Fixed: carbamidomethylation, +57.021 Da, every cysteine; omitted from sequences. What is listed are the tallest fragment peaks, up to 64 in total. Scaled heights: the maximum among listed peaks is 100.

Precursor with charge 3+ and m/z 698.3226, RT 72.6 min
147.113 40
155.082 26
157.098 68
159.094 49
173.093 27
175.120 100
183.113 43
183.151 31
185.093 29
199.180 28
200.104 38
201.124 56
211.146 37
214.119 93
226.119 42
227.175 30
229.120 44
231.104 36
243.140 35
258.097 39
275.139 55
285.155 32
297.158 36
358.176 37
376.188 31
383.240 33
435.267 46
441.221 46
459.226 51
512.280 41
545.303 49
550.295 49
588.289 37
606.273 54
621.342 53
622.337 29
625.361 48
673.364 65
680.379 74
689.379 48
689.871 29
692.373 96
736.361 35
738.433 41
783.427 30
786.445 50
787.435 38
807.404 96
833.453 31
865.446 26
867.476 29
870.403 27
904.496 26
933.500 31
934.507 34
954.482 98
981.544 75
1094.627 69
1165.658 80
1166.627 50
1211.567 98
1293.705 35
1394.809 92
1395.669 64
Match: (fo)-FVTTEFEPCFDAADFIR, probability 90%
Modifications: formylation on the N-terminus
Formula: C96H133N21O30S
Calculated monoisotopic mass: 2091.9248 Da
Mass error: +10.1 ppm
Share of listed intensity explained: 28%
Backbone bonds with an ion: 11 of 16
Source protein: Glycine amidinotransferase, mitochondrial (GATM, P50440)
Position in protein: 244-260
Stretches of unproven order: F1-V2, T4-E5, F6-E7, P8-C9, F15-I16
Fragment ions:
  175.120 y1
  275.139 b2
  358.176 b3-H2O
  376.188 b3
  435.267 y3
  459.226 b4-H2O
  550.295 y4
  606.273 b5
  621.342 y5
  692.373 y6
  807.404 y7
  954.482 y8
  1211.567 y10

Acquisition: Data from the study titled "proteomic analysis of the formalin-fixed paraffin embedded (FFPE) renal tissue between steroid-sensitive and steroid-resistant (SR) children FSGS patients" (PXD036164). Species: Homo sapiens. Conditions of this sample: material: kidney biopsy, formalin-fixed paraffin-embedded; clinical group: focal segmental glomerulosclerosis (children). The peptides come from proteins digested with trypsin. Setup: Q Exactive HF, HCD.